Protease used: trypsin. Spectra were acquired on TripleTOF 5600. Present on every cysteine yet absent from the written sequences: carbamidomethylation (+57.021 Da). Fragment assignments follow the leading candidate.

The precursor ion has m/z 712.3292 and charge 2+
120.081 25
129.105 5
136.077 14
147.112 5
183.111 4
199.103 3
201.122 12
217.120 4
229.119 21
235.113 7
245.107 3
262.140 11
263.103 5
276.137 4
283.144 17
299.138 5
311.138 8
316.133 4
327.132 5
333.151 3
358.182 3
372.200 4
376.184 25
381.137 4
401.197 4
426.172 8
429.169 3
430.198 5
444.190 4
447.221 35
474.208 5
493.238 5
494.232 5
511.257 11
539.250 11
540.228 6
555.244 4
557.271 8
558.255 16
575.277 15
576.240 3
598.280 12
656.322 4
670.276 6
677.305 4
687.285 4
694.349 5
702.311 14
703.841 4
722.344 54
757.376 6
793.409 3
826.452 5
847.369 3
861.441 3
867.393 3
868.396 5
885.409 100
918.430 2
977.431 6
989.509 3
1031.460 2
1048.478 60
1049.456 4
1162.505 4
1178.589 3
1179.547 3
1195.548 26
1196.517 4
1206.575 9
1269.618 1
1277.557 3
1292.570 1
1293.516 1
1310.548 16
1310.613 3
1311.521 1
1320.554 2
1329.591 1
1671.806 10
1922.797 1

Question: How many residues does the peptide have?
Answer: The peptide has 11 residues.

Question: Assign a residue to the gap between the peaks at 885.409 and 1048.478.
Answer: Gap 163.069: tyrosine (Y), residue mass 163.063.

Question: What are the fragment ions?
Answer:
m/z 885.41: y7
m/z 1048.48: y8
m/z 722.34: y6
m/z 447.22: y4
m/z 1195.55: y9
m/z 120.08: F immonium
m/z 376.18: b3
m/z 229.12: b2
m/z 283.14: int FY-CO
m/z 1310.55: y10
m/z 558.26: y5-NH3
m/z 575.28: y5
m/z 136.08: Y immonium
m/z 702.31: b5
m/z 598.28: y9(2+)
m/z 201.12: a2
m/z 539.25: b4
m/z 511.26: a4
m/z 262.14: y2
m/z 557.27: y5-H2O
m/z 311.14: int FY
m/z 977.43: b7
m/z 327.13: int YY
m/z 299.14: int YY-CO
m/z 430.20: y4-NH3
m/z 868.40: y7-NH3
m/z 147.11: y1
m/z 263.10: int DF
m/z 1162.51: b9
m/z 429.17: int QGQD
m/z 1277.56: b10
m/z 358.18: b3-H2O
m/z 867.39: y7-H2O
m/z 1031.46: y8-NH3
m/z 1292.57: y10-H2O

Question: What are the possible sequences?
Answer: LDFYYFQGQDK
P(correct): 0.99

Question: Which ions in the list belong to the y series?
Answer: y1, y2, y4, y5, y6, y7, y8, y9 and y10.